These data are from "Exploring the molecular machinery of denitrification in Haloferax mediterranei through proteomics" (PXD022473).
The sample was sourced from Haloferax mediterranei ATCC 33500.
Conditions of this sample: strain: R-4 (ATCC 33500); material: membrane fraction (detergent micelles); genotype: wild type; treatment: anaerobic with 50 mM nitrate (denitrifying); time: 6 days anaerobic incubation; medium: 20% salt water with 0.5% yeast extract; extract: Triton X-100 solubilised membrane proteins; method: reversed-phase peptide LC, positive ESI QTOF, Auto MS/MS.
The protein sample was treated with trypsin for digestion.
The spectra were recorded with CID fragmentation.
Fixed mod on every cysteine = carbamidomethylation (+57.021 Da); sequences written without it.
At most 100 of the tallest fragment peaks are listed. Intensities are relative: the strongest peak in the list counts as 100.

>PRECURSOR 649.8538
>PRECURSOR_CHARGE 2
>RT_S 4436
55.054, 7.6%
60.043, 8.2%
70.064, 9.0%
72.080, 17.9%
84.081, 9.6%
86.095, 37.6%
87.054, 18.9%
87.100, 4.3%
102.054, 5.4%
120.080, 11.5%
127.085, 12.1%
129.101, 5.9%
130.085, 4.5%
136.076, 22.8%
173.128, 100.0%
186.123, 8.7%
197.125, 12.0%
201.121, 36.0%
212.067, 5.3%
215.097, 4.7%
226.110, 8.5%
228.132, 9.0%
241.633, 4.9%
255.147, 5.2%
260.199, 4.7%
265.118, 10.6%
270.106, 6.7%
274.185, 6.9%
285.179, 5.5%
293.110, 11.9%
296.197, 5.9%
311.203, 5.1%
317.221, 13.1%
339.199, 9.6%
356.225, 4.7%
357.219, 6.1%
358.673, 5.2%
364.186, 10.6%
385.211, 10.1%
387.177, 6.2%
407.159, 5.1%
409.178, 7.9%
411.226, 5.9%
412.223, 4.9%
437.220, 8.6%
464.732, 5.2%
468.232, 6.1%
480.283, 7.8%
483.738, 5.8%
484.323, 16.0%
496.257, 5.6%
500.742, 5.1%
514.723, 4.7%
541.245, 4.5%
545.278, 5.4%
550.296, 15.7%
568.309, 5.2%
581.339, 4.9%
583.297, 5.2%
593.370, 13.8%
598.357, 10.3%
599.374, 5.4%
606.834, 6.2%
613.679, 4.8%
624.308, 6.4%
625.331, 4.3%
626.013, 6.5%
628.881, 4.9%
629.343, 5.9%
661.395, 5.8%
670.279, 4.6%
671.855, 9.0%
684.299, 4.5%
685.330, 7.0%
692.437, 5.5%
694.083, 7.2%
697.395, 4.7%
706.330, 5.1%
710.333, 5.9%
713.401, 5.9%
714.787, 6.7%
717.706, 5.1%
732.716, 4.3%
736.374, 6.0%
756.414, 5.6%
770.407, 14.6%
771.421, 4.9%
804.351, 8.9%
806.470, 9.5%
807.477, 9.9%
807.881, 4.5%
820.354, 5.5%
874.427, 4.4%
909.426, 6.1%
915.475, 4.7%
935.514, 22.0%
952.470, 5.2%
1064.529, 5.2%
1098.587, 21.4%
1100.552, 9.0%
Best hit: SIYENVIYGLK
Certainty: 0.99
Alternative assignments: nothing close
Theoretical neutral mass: 1297.6918 Da
Precursor error: +1.0 ppm
Explained intensity: 43%
Bonds covered: 8 of 10
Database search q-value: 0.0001
Observed mass: 1297.693 Da
Peak assignments: 260.199 = y2 +LK, 317.221 = y3 +G, 480.283 = y4 +Y, 593.370 = y5 +I, 692.437 = y6 +V, 806.470 = y7 +N, 935.514 = y8 +E, 1098.587 = y9 +Y, 201.121 = b2 +SI, 364.186 = b3 +Y, 706.330 = b6 +ENV, 129.101 = y1-H2O, 130.085 = y1-NH3, 173.128 = a2, 407.159 = internal YEN, 72.080 = V immonium, 84.081 = K-NH3 immonium, 86.095 = L/I immonium, 87.054 = N immonium, 102.054 = E immonium, 136.076 = Y immonium, 87.100 = L/I immonium M+1, 807.477 = y7 M+1